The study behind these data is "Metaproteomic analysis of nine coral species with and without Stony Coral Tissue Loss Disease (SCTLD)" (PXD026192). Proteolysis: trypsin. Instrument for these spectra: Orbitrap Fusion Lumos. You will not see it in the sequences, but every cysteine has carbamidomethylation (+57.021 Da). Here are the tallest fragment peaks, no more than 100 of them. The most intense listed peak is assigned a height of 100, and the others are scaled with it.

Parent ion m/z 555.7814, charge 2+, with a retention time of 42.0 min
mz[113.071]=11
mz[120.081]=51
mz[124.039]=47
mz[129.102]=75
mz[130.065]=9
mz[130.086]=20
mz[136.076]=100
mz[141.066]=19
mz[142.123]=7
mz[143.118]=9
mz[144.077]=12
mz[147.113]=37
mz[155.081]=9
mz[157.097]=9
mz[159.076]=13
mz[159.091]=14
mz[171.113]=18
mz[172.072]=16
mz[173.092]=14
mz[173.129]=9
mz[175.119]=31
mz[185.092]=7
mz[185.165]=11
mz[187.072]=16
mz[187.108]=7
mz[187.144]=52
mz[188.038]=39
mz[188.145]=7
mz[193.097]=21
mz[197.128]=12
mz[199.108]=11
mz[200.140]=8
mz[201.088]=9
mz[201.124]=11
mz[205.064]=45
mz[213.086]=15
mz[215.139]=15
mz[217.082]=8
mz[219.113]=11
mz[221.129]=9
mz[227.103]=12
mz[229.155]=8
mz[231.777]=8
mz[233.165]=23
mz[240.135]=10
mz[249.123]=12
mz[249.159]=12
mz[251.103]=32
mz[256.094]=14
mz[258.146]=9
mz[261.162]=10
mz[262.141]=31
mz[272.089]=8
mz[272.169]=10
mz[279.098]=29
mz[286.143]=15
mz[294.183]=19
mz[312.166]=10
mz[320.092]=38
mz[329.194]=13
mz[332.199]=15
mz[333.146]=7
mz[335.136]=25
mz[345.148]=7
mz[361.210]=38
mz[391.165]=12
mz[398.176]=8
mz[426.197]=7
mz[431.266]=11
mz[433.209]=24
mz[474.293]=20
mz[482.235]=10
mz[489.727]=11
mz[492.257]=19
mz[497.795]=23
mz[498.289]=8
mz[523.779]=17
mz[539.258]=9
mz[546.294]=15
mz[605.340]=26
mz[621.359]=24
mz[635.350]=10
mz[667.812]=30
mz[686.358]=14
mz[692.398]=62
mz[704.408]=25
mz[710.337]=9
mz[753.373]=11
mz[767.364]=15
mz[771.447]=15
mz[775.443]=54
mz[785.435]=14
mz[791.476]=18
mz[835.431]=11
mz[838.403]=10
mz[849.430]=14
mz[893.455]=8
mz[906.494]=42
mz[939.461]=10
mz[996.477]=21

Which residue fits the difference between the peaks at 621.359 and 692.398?
The gap is 71.039, which matches alanine (A), residue mass 71.037.

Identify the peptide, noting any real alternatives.
GM[+15.9949]DVAFVIDK
Confidence: confident
Also possible: none close

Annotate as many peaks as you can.
129.102 y1-H2O+ | 692.398 y6+ | 120.081 imm F | 205.064 b2+ | 906.494 y8+ | 320.092 b3+ | 147.113 y1+ | 262.141 y2+ | 621.359 y5+ | 433.209 internal-DVAF | 474.293 y4+ | 130.086 y1-NH3+ | 141.066 b2-CH4SO+ | 523.779 precursor-CH4SO++ | 286.143 internal-DVA | 256.094 b3-CH4SO+ | 431.266 internal-AFVI | 426.197 b5-CH4SO+

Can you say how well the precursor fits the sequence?
Calculation gives m/z 555.7786, hence an error of +5.0 ppm.